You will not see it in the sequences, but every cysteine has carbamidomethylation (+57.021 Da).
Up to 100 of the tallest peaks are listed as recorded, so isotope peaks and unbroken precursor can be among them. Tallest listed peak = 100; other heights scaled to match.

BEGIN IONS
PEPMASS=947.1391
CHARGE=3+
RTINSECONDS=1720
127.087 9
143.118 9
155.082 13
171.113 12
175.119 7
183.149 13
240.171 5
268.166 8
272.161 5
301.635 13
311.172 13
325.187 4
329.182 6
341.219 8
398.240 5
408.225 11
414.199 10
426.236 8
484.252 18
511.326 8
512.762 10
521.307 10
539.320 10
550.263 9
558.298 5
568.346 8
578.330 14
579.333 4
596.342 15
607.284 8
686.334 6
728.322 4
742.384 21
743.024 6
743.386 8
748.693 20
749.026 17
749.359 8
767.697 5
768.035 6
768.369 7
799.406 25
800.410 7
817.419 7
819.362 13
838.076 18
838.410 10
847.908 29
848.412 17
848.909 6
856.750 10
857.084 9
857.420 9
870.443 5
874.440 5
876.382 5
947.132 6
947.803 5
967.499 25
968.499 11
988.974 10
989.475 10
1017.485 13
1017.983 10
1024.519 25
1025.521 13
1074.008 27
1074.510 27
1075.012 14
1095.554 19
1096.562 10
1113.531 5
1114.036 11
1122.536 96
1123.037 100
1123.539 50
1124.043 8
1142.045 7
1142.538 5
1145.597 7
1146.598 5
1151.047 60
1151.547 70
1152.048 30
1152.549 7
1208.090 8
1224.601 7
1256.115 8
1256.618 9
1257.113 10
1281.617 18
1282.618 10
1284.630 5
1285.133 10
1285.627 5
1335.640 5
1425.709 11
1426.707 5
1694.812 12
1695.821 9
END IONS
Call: not identified
Precursor neutral mass: 2838.395 Da

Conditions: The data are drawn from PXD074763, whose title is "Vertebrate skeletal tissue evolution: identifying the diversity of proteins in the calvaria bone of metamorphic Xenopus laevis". The sample under study is from Xenopus laevis. The study characterises the protein composition of calvaria (frontoparietal) bone from metamorphic Xenopus laevis tadpoles, to compare variation between sister proteins produced by gene duplication. Bone matrix proteins were extracted sequentially with guanidine (E1) and then EDTA (E2) and analysed by shotgun proteomics. Sample conditions: material: calvaria bone (frontoparietal); time: stage NF60 (metamorphic tadpole). Protein cleavage by trypsin. Instrument: Q Exactive HF-X (fragmentation by HCD).